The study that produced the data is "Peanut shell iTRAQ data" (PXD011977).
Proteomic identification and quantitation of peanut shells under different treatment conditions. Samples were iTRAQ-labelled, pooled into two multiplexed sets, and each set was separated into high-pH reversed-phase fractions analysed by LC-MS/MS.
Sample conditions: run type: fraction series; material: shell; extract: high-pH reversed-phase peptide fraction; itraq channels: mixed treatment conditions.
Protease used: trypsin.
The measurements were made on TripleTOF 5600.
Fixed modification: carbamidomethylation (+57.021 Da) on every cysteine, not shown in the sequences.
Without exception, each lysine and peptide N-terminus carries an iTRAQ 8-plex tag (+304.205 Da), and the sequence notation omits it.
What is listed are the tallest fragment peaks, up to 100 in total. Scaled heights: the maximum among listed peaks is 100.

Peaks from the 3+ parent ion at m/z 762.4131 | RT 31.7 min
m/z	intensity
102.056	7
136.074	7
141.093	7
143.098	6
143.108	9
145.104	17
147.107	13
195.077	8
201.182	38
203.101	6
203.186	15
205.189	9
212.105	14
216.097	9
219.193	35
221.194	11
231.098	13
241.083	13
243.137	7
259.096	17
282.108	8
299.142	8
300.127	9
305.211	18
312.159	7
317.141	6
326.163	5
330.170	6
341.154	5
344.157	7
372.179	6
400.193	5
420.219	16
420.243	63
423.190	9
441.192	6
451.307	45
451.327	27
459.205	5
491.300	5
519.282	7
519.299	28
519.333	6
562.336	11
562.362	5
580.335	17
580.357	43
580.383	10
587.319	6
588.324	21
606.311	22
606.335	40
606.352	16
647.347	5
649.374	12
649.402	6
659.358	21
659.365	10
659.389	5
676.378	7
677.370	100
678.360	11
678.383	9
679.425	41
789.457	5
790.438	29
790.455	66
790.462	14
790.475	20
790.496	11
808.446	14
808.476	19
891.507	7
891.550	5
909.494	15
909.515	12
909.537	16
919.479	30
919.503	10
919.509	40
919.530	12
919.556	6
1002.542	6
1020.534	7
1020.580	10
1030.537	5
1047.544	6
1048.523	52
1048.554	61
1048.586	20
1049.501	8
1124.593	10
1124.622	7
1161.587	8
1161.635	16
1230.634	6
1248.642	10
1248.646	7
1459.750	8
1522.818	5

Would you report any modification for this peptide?
None.

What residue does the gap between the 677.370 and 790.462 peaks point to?
Peak-to-peak difference 113.092; matches leucine or isoleucine (L/I), residue mass 113.084.

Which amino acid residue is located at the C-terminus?
Lysine, i.e. K.

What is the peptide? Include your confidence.
DVSAIEELSQTEVEK 0.99

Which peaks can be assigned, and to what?
102.056: imm. E, 305.211: whole tag, 372.179: int(IEE), 420.243: b1, 451.327: y1, 459.205: int(EELS), 519.299: b2, 580.357: y2, 588.324: b3-H2O, 606.335: b3, 659.365: b4-H2O, 677.370: b4, 679.425: y3, 790.462: b5, 808.476: y4, 891.507: y5-H2O, 909.515: y5, 919.503: b6, 1020.534: y6-NH3, 1030.537: b7-H2O, 1048.554: b7, 1124.622: y7, 1161.635: b8, 1230.634: b9-H2O, 1248.646: b9, 1459.750: b11-H2O

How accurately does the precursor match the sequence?
The calculated m/z equals 762.4159; accordingly, the error equals -3.7 ppm.

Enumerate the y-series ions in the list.
y1, y2, y3, y4, y5 and y7.